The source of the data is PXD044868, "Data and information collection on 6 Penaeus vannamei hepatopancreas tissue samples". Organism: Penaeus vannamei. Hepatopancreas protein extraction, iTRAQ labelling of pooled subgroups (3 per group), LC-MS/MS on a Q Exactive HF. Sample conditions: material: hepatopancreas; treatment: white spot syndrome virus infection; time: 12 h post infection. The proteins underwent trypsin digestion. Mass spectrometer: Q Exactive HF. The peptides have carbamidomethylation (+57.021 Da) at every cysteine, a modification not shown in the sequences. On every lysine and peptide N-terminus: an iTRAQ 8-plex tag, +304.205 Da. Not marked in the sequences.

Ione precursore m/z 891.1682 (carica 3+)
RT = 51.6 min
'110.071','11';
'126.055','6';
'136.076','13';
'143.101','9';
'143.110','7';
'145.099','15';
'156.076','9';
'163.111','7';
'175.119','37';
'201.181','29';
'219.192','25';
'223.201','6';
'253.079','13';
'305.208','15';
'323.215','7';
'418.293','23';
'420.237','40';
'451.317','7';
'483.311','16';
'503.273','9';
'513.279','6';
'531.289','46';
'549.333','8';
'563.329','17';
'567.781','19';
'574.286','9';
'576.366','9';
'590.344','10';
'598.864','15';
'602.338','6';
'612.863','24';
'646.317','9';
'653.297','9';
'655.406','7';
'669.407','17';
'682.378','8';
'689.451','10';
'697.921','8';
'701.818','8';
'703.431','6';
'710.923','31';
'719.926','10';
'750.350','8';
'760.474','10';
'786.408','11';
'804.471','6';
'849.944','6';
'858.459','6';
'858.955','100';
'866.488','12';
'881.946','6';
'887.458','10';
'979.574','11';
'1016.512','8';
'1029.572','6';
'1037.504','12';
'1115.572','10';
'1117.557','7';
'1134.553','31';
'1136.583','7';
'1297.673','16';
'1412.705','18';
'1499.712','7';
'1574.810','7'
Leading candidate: IKDCVITVPPFFN(deam)QVER
Probability correct: 98%
Share of listed intensity explained: 33% | Observed mass: 2670.483 Da
Labelled peaks:
y1: 175.12
b1: 418.29
b3^2: 483.31
y4-H2O: 513.28
y4: 531.29
b4^2: 563.33
y9^2: 567.78
b5^2: 612.86
y5: 646.32
b6^2: 669.41
b7-H2O^2: 710.92
b7^2: 719.93
y8: 1037.50
y9: 1134.55